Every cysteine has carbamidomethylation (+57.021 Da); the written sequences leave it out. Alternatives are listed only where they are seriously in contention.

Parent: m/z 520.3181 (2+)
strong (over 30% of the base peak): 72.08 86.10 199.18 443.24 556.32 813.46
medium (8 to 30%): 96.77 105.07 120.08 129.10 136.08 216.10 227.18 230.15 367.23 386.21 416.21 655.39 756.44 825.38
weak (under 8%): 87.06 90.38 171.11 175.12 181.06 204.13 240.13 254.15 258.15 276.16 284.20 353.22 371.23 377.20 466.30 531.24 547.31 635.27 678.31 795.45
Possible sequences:
* LIGTVIGPGGR, high
Modifications: none; Chemical formula: C46H82N14O13; Precursor mass error: +2.9 ppm; Intensity explained: 70%; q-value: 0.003; Precursor neutral mass: 1038.622 Da; Peptide ends: one end was not made by the enzyme; Order not fixed by the main ion series: P8-G10
Peak labels: 175.12 y1; 386.21 y4; 443.24 y5; 556.32 y6; 655.39 y7; 756.44 y8; 813.46 y9; 227.18 b2; 284.20 b3; 795.45 y9-H2O; 367.23 b4-H2O; 466.30 b5-H2O; 199.18 a2; 171.11 int IG; 240.13 int GTV-H2O; 258.15 int GTV; 371.23 int IGTV; 72.08 imm(V); 86.10 imm(L/I)

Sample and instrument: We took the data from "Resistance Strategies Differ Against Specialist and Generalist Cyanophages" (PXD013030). Sample conditions: organism: Synechococcus; treatment: cyanophage infection. Digestion: trypsin. Mass spectrometer Q Exactive, fragmentation HCD.